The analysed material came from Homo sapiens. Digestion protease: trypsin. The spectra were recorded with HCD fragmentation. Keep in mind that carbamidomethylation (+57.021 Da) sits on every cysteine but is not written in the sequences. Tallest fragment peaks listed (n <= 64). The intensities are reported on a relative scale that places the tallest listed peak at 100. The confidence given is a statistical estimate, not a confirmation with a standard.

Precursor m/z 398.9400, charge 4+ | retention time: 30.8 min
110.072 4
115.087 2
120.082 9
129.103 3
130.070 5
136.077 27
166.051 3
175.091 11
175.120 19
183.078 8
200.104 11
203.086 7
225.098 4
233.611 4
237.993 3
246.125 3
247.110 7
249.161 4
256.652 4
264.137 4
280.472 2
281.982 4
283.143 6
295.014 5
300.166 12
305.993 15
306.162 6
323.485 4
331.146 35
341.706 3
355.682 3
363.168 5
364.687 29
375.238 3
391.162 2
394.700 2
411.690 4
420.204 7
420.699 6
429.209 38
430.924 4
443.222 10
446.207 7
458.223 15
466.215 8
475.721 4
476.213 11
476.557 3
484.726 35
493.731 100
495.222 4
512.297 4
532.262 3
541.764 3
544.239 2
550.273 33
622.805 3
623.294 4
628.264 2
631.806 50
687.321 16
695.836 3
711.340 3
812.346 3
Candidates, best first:
  MAQYLEEERHMR (very high)
Mods: none
Chemical formula: C66H105N21O21S2
Mass error: +4.6 ppm
Explained intensity: 73%
Backbone bonds with an ion: 10 of 11
Precursor neutral mass: 1591.731 Da
Stretches of unproven order: M1-A2
Fragment matches:
m/z 110.072: imm(H)
m/z 136.077: imm(Y)
m/z 175.091: a2
m/z 175.120: y1
m/z 200.104: int. AQ
m/z 203.086: b2
m/z 300.166: y4^2
m/z 306.162: y2
m/z 331.146: b3
m/z 355.682: y5-H2O^2
m/z 363.168: int. AQY
m/z 364.687: y5^2
m/z 420.204: y6-H2O^2
m/z 420.699: y6-NH3^2
m/z 429.209: y6^2
m/z 443.222: y3
m/z 484.726: y7-H2O^2
m/z 493.731: y7^2
m/z 541.764: y8-NH3^2
m/z 544.239: int. EEER
m/z 550.273: y8^2
m/z 622.805: y9-H2O^2
m/z 623.294: y9-NH3^2
m/z 631.806: y9^2
m/z 687.321: y10-NH3^2
m/z 695.836: y10^2
m/z 711.340: y5-NH3